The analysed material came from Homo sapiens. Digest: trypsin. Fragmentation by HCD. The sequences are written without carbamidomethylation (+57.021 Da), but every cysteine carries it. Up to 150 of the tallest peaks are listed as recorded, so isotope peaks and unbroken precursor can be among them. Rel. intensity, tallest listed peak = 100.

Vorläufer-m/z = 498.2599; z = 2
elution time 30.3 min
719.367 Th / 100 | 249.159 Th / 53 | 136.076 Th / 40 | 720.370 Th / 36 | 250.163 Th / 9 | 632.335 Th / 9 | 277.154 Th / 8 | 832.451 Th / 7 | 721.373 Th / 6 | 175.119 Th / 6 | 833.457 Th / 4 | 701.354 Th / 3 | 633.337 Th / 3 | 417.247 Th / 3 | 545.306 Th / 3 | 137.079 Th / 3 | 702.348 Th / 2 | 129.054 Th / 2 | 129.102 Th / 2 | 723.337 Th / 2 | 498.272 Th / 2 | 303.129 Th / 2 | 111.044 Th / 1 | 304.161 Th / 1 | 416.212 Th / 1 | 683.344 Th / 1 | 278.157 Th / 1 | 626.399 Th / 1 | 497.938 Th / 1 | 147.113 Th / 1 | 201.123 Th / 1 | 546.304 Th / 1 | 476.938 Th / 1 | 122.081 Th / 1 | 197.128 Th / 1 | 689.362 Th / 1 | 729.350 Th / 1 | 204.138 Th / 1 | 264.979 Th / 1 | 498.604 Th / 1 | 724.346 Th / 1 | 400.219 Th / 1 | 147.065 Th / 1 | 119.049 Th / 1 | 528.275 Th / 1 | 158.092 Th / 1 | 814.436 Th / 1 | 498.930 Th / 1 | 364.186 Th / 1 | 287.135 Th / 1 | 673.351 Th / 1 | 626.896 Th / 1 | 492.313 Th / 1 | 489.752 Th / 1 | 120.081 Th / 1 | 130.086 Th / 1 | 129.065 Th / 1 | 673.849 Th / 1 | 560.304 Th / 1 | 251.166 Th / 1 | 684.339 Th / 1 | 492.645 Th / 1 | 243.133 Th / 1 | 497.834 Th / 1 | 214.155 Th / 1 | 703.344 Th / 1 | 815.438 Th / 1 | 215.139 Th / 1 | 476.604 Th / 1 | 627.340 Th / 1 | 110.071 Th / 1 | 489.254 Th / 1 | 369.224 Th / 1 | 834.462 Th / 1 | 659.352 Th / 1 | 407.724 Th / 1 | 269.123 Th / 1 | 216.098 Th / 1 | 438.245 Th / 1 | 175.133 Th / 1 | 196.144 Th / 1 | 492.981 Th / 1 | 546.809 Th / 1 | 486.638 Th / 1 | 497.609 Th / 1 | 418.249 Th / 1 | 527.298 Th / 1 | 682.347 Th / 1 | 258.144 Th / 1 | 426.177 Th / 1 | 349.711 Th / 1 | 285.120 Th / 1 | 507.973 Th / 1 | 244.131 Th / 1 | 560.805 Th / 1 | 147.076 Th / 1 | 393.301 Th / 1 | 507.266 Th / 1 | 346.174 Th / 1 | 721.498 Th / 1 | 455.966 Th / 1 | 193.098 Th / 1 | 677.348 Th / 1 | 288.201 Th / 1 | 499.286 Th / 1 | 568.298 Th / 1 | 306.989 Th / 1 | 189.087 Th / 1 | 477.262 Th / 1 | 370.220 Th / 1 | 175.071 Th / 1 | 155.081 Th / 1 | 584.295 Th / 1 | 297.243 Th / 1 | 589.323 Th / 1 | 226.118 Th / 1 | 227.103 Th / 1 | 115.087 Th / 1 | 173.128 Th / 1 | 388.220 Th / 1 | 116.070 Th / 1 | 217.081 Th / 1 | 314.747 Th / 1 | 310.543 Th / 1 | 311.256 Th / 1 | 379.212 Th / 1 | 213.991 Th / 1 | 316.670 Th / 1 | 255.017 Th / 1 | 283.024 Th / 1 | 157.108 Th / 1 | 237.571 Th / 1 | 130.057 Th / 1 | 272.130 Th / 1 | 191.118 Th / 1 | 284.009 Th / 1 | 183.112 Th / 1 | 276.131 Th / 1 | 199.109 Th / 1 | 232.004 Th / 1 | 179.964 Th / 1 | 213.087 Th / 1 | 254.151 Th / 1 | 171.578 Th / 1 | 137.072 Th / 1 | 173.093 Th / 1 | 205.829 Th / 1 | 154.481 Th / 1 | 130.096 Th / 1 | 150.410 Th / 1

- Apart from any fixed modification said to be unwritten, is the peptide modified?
  No, none.

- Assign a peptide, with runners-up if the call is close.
  1. YISSQIER | 0.99

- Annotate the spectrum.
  [(136.076, "Imm-Y"), (137.079, "Imm-Y 13C"), (147.076, "internal SS-CO"), (157.108, "y1-H2O"), (158.092, "y1-NH3"), (173.128, "internal IS-CO"), (175.071, "internal SS"), (175.119, "y1"), (183.112, "internal IS-H2O"), (201.123, "internal IS"), (215.139, "internal IE-CO"), (216.098, "internal SQ"), (243.133, "internal IE"), (249.159, "a2"), (250.163, "a2 13C"), (251.166, "a2 13C2"), (277.154, "b2"), (278.157, "b2 13C"), (285.120, "internal SSQ-H2O"), (287.135, "y2-NH3"), (303.129, "internal SSQ"), (304.161, "y2"), (316.670, "y5++"), (346.174, "b3-H2O"), (364.186, "b3"), (400.219, "y3-NH3"), (407.724, "y7-H2O++"), (416.212, "internal ISSQ"), (417.247, "y3"), (418.249, "y3 13C"), (489.254, "prec-H2O++"), (489.752, "prec-NH3++"), (528.275, "y4-NH3"), (545.306, "y4"), (632.335, "y5"), (633.337, "y5 13C"), (701.354, "y6-H2O"), (719.367, "y6"), (720.370, "y6 13C"), (721.373, "y6 13C2"), (814.436, "y7-H2O"), (815.438, "y7-H2O 13C"), (832.451, "y7"), (833.457, "y7 13C"), (834.462, "y7 13C2")]

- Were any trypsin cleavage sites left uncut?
  It has none.

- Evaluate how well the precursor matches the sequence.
  Against the calculated m/z of 498.2615, the error is -3.1 ppm.